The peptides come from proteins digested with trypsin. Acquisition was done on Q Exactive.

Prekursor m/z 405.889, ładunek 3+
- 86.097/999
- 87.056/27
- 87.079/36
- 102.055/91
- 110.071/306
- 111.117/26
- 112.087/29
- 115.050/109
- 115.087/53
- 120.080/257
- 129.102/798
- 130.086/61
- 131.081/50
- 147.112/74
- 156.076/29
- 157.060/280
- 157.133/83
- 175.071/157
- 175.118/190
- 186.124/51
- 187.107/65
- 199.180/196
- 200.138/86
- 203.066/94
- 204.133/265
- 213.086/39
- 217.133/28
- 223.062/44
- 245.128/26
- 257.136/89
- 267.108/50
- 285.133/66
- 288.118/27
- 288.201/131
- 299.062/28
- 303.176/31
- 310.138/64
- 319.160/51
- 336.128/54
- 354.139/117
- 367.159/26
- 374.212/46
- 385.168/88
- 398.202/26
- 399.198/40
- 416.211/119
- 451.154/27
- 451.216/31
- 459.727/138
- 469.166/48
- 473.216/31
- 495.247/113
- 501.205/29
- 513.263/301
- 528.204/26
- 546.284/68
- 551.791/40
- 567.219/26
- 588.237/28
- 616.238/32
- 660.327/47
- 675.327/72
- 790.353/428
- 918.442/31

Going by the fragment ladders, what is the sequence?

From precursor m/z 405.889 and charge 3+, the neutral mass comes to 1214.645 Da.

y ions in order from the C-terminus, measured from water plus a proton (19.018):
y1 175.118: +156.100 = R
y2 288.201: +113.083 = L/I
y4 546.284: +258.083 = perhaps E + E
y5 675.327: +129.043 = E
y6 790.353: +115.026 = D
y7 918.442: +128.089 = K
From the final y ion to the full peptide (MH+): 297.21 = an open gap

These steps get as far as [gap 297.21]KDE[gap 258.083]LR, leaving the gaps open. Each L may be isoleucine.

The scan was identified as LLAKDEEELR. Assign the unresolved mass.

297.21 Da is LLA, whose residues add up to 297.205.
258.083 Da is EE, whose residues add up to 258.085.
Peptide mass: 1214.651 Da (calculated).

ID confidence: 99%
Peak identities: 175.118 is y1 | 288.201 is y2 | 546.284 is y4 | 675.327 is y5 | 790.353 is y6 | 918.442 is y7 | 459.727 is y7^2 | 495.247 is y8^2 | 551.791 is y9^2 | 451.216 is y7-NH3^2 | 199.180 is a2 | 86.097 is Imm-L/I | 102.055 is Imm-E | 112.087 is Imm-R-NH3
Likely co-fragmented peptide: SDSEHFPPDGK (3+), giving 147.112 is y1 | 203.066 is b2 | 204.133 is y2 | 319.160 is y3 | 416.211 is y4 | 513.263 is y5 | 660.327 is y6